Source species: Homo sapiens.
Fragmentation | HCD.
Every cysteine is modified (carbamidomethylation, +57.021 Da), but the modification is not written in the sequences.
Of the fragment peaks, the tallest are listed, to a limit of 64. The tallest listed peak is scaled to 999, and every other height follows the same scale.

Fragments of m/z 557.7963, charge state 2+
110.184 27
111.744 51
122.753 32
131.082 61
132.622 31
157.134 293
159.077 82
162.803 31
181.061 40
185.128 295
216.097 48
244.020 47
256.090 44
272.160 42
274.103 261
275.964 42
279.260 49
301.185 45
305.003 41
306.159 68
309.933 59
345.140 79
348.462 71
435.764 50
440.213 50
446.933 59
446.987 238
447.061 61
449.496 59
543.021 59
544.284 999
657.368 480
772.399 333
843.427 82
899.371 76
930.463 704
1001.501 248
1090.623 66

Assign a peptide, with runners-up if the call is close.
- IASADLPNTGR (confidence 99%)

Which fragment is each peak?
544.284 y5
930.463 y9
657.368 y6
772.399 y7
185.128 b2
157.134 a2
274.103 int(SAD)
1001.501 y10
843.427 y8
159.077 int(AS)
345.140 int(ASAD)
131.082 int(AS-CO)
440.213 b5-H2O
216.097 int(NT)
256.090 int(SAD-H2O)
272.160 b3

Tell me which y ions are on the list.
y5, y6, y7, y8, y9 and y10.

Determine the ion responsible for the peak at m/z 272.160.
At m/z 272.160 the ion is b3, which denotes the first 3 residues (IAS), charge 1+.

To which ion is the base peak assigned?
The ion at m/z 544.284 is y5, corresponding to the last 5 residues (PNTGR), charge 1+.